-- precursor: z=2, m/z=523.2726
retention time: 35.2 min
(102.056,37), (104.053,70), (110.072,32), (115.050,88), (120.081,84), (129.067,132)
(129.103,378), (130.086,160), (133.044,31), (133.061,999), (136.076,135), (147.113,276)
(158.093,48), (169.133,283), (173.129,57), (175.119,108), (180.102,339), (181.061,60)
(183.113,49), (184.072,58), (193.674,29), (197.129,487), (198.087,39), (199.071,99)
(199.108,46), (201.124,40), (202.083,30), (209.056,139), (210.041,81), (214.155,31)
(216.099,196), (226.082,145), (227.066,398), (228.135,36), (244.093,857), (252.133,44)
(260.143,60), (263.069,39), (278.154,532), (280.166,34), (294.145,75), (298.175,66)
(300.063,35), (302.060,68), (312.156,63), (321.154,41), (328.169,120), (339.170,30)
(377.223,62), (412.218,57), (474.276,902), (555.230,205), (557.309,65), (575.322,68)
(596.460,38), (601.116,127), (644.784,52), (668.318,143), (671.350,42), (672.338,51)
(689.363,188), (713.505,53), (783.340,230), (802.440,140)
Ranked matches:
* DQLNTPVMK (99%)
Mods: none | Formula: C44H76N12O15S | Explained intensity: 59% | Backbone bonds with an ion: 7 of 8 | Protein: ABC transporter, solute-binding protein (FUT82_03370, A0A0B7GUR3)
Peak assignments: 147.113: y1; 278.154: y2; 377.223: y3; 474.276: y4; 575.322: y5; 689.363: y6; 802.440: y7; 244.093: b2; 129.103: y1-H2O; 130.086: y1-NH3; 260.143: y2-H2O; 557.309: y5-H2O; 671.350: y6-H2O; 672.338: y6-NH3; 226.082: b2-H2O; 227.066: b2-NH3; 339.170: b3-H2O; 216.099: a2; 169.133: internal PV-CO; 197.129: internal PV; 199.108: internal TP; 228.135: internal LN; 280.166: internal TPV-H2O; 298.175: internal TPV; 328.169: internal PVM; 412.218: internal NTPV; 104.053: imm. M

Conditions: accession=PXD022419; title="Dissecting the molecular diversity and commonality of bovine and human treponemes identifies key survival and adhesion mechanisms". Conditions of this sample: material: cell pellet. Enzyme: trypsin. Spectra from Q Exactive.